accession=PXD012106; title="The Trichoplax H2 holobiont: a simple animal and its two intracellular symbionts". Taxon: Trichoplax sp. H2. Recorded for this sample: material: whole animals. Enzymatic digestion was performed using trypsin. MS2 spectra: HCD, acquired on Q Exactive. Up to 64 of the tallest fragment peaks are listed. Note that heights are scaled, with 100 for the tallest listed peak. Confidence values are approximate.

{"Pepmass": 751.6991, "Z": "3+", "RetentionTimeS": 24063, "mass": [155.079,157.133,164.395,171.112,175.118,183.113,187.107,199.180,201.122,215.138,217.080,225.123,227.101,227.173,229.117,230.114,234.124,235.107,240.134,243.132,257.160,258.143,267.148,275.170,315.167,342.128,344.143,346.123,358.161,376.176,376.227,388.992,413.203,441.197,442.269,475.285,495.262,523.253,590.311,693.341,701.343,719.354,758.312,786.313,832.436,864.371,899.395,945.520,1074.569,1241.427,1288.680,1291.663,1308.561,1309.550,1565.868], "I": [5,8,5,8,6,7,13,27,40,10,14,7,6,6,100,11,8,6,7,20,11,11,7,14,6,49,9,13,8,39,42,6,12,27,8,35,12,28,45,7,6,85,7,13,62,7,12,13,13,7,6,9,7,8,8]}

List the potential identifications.
* VEFFPEDVSEELIEDVTQK [0.99]

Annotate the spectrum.
int(VS) 187.107
int(LI-28) 199.180
a2 201.122
int(EL-28) 215.138
int(SE) 217.080
int(EL-18) 225.123
int(PE) 227.101
int(LI) 227.173
b2 229.117
int(TQ) 230.114
int(EL) 243.132
y2-18 257.160
y2-17 258.143
y2 275.170
int(PED) 342.128
int(EDV) 344.143
int(SEE) 346.123
int(IED) 358.161
int(PEDV) 441.197
y4 475.285
b4 523.253
y5 590.311
y6-18 701.343
y6 719.354
y7 832.436
b7 864.371
y8 945.520
y9 1074.569
b11 1308.561